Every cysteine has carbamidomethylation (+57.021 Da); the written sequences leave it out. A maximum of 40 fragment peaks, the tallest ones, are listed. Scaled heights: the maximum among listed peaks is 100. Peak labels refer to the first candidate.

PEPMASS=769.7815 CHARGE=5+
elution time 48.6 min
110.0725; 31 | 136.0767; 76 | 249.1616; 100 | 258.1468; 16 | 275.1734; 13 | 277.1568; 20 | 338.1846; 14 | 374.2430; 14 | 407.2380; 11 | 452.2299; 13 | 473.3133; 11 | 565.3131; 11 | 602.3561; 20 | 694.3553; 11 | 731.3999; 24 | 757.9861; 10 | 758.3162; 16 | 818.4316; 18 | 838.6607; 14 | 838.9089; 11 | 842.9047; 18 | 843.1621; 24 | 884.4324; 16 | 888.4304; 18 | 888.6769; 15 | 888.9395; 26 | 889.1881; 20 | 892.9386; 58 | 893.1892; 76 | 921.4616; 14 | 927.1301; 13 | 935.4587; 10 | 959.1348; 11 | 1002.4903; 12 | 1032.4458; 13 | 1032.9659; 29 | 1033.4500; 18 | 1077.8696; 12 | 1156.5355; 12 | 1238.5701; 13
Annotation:
  275.1734 y2 +QK
  374.2430 y3 +V
  473.3133 y4 +V
  602.3561 y5 +E
  731.3999 y6 +E
  818.4316 y7 +S
  1238.5701 y11
  935.4587 y25 3+
  959.1348 y26 3+ +A
  277.1568 b2 +YI
  927.1301 b25 3+
  258.1468 y2-NH3
  249.1616 a2
  338.1846 int SIH
  452.2299 int SIHN
  110.0725 Imm-H
  136.0767 Imm-Y
Call: YISIHNLEASLGVHTYELAMNHLGDM(ox)TSEEVVQK
Est. probability: 85%
Alternative assignments: another sequence or form (confidence 15%)
Mods: oxidation on M26; Elemental formula: C167H262N44O56S2; Precursor mass error: +6.8 ppm

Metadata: In terms of species, the sample is from Homo sapiens. The proteins were cleaved with trypsin. Dissociation method: HCD.